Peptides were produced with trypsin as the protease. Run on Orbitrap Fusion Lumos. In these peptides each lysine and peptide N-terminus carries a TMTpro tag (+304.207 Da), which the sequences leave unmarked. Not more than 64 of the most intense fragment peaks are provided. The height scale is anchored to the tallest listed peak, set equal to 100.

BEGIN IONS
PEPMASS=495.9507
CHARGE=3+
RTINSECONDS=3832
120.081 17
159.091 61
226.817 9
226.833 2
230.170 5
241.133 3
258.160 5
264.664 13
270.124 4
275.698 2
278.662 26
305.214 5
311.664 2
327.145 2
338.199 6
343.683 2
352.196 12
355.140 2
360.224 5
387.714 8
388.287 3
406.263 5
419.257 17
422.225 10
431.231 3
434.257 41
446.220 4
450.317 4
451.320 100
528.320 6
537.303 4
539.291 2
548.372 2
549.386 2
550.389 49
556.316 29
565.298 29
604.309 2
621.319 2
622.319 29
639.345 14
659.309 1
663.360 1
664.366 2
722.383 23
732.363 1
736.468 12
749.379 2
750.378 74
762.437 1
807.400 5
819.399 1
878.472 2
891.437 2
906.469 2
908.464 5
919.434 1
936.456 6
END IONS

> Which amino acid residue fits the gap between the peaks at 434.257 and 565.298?
The gap equals 131.041 and corresponds to methionine (M), which has a residue mass of 131.040.

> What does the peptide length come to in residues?
Residue count: 7.

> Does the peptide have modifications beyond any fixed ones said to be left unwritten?
No modifications to list.

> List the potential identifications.
EMGQWVK (prob. 99%)

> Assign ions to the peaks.
451.320 y1+; 550.389 y2+; 275.698 y2++; 736.468 y3+; 434.257 b1+; 565.298 b2+; 622.319 b3+; 750.378 b4+; 936.456 b5+; 360.224 y3-NH3++; 604.309 b3-H2O+; 732.363 b4-H2O+; 919.434 b5-NH3+; 406.263 a1+; 537.303 a2+; 722.383 a4+; 908.464 a5+; 159.091 imm W; 305.214 cleaved tag

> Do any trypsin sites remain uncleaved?
The peptide contains none.

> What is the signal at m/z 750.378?
The peak at m/z 750.378 is the ion b4+, which here means the first 4 residues (EMGQ), charge 1+.